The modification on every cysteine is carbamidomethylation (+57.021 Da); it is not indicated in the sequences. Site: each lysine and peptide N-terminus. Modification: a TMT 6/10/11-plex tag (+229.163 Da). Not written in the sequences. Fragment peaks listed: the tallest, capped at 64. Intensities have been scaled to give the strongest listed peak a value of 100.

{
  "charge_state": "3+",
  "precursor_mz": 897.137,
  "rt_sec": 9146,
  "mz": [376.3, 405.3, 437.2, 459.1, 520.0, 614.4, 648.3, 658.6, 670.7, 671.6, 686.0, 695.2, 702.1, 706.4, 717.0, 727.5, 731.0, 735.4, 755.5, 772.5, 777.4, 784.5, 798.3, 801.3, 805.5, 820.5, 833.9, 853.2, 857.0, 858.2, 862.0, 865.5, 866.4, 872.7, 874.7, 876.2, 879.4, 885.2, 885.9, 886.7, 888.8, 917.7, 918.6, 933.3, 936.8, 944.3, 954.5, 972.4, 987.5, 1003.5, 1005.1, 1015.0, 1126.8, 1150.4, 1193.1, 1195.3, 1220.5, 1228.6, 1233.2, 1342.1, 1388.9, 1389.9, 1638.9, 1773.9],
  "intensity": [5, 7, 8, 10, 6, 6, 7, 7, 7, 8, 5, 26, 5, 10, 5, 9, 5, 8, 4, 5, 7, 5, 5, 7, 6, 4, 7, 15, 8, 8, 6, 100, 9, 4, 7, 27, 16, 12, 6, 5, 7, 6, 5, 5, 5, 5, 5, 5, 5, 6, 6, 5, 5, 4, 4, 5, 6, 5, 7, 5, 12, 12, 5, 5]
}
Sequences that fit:
- TEGMPLLQQILM[+15.9949]GDPNTDGGK | 0.55
- TEGM[+15.9949]PLLQQILMGDPNTDGGK | 0.30
Same sequence; the site is what is uncertain.
Ions assigned for the first candidate: 376.3 = y1; 706.4 = y5; 917.7 = y7; 459.1 = y7(2+); 648.3 = b4; 858.2 = b6; 727.5 = b11(2+) or b5-H2O

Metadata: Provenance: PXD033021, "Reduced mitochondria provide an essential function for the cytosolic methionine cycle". Taxon: Paratrimastix pyriformis. Sample conditions: material: cells; tmt channels: differential centrifugation subcellular fractions (LOPIT). enzyme=trypsin. Instrument: Orbitrap Fusion; fragmentation: CID. Low-resolution MS/MS; allow 0.5 m/z on fragment masses.